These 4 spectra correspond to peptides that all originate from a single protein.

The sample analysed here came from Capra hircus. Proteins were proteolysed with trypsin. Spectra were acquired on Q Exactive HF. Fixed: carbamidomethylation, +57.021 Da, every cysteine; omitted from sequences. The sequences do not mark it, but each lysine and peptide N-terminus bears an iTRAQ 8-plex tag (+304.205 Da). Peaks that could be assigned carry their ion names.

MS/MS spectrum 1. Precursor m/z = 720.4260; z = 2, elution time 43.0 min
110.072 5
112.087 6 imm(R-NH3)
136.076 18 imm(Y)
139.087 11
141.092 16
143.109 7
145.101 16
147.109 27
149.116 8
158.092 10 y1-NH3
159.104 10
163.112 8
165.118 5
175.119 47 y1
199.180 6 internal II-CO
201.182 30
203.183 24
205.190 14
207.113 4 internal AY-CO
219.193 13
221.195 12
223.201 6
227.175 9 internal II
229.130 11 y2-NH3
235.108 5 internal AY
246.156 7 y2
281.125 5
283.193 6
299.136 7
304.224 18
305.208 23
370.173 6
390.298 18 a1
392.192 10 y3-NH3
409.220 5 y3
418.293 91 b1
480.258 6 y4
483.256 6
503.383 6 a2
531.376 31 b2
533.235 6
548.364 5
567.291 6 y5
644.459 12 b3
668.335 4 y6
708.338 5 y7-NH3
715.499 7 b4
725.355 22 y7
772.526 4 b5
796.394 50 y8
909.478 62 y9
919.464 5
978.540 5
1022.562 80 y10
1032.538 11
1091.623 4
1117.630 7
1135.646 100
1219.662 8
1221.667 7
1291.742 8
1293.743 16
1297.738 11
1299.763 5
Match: LIIAGTSAYAR - 0.99

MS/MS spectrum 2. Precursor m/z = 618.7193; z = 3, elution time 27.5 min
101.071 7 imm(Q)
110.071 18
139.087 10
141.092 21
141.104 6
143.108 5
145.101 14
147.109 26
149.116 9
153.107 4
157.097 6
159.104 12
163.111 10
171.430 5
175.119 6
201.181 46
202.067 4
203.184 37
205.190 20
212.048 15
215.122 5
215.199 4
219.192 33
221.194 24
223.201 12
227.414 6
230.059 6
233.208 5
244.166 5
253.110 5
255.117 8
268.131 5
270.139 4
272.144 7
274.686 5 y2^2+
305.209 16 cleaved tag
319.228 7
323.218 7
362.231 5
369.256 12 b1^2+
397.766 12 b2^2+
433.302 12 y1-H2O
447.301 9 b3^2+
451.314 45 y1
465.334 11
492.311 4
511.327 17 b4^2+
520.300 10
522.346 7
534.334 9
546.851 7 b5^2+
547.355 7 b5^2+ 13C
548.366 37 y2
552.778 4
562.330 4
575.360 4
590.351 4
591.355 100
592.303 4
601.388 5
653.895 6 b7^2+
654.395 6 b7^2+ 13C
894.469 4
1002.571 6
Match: KGVQAVDPK - 0.99

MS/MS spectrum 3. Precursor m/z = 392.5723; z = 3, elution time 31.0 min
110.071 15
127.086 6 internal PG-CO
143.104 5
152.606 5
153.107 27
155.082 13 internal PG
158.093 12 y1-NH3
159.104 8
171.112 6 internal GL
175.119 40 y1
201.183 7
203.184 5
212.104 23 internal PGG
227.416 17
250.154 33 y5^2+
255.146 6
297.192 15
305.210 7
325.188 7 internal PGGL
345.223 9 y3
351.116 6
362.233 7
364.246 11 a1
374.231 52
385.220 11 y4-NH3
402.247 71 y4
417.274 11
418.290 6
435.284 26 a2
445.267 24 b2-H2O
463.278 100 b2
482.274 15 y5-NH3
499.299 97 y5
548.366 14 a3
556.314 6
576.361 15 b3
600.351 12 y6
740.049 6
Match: SAITPGGLR - 0.99

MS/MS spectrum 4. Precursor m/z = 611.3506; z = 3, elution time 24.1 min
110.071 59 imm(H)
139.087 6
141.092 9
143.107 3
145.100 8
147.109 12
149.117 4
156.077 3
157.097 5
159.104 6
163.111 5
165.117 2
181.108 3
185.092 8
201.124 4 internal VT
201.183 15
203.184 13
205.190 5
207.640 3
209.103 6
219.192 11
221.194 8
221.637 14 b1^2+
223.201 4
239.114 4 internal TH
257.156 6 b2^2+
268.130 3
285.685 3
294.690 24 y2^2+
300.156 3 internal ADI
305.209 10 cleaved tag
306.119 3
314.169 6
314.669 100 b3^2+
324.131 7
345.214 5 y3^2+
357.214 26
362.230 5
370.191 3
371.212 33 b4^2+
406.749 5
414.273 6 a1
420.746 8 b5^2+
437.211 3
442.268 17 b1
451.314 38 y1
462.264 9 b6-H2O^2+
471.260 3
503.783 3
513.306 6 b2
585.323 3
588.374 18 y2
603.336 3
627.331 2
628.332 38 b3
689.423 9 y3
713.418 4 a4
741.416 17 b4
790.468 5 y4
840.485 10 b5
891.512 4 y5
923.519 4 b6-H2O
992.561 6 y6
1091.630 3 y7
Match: HADIVTTTTHK - 0.99

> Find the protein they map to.
Serine hydroxymethyltransferase (SHMT2, A0A452DPN1).

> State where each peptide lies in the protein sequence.
LIIAGTSAYAR (218-228), HADIVTTTTHK (268-278), KGVQAVDPK (292-300), SAITPGGLR (415-423).

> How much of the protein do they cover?
They account for 40 of the protein's 502 residues (8%).